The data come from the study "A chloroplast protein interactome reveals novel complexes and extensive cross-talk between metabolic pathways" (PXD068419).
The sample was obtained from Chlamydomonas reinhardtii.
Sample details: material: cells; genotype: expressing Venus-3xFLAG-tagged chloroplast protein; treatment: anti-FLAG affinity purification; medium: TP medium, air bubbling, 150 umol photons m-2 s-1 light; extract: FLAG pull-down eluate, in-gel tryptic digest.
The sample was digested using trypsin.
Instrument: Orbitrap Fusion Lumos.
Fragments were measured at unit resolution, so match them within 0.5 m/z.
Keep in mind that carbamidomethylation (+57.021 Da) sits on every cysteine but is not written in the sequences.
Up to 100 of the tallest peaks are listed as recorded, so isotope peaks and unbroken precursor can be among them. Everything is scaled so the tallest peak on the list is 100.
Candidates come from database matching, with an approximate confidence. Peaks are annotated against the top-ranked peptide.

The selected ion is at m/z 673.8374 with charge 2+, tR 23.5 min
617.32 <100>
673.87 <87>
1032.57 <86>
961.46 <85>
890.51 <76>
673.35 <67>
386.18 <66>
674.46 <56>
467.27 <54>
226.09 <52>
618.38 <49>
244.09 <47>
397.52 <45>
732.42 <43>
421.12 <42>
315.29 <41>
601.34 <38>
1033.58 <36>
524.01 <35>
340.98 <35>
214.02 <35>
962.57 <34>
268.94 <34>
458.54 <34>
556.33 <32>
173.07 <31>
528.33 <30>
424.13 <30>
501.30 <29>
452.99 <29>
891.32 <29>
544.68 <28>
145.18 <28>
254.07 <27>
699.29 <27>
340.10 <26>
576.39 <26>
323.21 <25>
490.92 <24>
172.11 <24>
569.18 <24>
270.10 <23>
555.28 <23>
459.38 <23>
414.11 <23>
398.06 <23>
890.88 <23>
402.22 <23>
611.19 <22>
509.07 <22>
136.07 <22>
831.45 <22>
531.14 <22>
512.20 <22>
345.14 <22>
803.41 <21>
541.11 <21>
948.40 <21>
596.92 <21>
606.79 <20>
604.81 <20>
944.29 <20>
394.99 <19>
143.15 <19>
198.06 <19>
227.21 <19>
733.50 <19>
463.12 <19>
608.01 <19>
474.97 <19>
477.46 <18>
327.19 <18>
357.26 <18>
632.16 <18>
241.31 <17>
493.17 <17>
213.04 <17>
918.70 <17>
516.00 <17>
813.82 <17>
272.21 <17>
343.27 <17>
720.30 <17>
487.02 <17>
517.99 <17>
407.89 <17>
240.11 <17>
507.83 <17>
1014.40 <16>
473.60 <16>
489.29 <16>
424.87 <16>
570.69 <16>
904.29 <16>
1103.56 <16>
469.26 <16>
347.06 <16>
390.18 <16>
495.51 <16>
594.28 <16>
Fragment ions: {"617.32": "y6", "732.42": "y7", "803.41": "y8", "402.22": "y8^2+", "890.51": "y9", "961.46": "y10", "1032.57": "y11", "1103.56": "y12", "143.15": "b2", "244.09": "b3", "315.29": "b4", "386.18": "b5", "272.21": "y2-NH3", "226.09": "b3-H2O", "618.38": "y6 isotope", "733.50": "y7 isotope", "962.57": "y10 isotope", "1033.58": "y11 isotope"}
First choice: AATAAASADASAVNR
Certainty: 0.99
Other possibilities: none
Calculated mass: 1345.6586 Da
Share of listed intensity explained: 29%
Backbone bonds with an ion: 8 of 14
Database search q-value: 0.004
Protein match: Rhodanese domain-containing protein (CHLRE_09g416850v5, A0A2K3DG19)
Residues: 1357-1371
Protein's organism: Chlamydomonas reinhardtii
Precursor neutral mass: 1345.660 Da